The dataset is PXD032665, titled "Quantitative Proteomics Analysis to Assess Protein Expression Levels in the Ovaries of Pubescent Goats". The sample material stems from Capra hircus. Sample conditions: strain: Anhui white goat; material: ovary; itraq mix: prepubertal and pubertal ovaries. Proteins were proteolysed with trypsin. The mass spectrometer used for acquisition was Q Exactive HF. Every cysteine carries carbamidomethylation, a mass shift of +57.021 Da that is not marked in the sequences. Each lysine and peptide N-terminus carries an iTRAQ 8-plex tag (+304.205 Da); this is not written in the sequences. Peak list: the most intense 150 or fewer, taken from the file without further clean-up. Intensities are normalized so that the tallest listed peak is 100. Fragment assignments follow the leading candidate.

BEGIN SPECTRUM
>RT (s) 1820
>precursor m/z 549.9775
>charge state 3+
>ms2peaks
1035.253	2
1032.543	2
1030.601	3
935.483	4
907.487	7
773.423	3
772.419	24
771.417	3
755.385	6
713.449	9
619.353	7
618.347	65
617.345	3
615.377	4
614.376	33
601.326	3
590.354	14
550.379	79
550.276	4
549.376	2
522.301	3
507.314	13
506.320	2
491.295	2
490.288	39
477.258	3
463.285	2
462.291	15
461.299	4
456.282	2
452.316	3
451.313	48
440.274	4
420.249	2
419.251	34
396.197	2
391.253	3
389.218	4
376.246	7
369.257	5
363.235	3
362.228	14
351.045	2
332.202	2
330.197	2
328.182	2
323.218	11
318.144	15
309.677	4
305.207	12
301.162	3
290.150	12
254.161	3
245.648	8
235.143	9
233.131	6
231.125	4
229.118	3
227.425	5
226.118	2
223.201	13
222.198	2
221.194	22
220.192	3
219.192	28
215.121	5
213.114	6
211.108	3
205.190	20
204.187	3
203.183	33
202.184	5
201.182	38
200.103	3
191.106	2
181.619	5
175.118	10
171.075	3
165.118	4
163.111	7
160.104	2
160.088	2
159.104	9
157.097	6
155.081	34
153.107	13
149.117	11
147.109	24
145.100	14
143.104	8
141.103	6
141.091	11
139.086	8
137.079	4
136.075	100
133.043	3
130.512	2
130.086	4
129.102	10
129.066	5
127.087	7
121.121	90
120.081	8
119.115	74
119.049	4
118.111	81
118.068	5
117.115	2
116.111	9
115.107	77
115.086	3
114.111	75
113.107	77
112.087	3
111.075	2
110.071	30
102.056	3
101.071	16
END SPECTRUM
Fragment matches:
* 451.313 = y1+ +K
* 614.376 = y2+ +Y
* 713.449 = y3+ +V
* 362.228 = b1+ +G
* 419.251 = b2+ +G
* 490.288 = b3+ +A
* 618.347 = b4+ +Q
* 772.419 = b6+ +PG
* 935.483 = b7+ +Y
* 601.326 = b4-NH3+
* 755.385 = b6-NH3+
* 391.253 = a2+
* 462.291 = a3+
* 590.354 = a4+
* 907.487 = a7+
* 318.144 = PGY internal
* 101.071 = imm Q
* 136.075 = imm Y
* 113.107 = reporter
* 114.111 = reporter
* 115.107 = reporter
* 116.111 = reporter
* 117.115 = reporter
* 118.111 = reporter
* 119.115 = reporter
* 121.121 = reporter
* 137.079 = imm Y isotope
* 363.235 = b1+ isotope
* 452.316 = y1+ isotope
* 491.295 = b3+ isotope
* 615.377 = y2+ isotope
* 619.353 = b4+ isotope
* 773.423 = b6+ isotope
Plausible peptides:
1. GGAQPGYVYK [99%]
Modified residues: only the fixed ones
Monoisotopic mass: 1646.9242 Da
Mass error: -8.2 ppm
Share of listed intensity explained: 58%
Order not shown by the fragments: P5-G6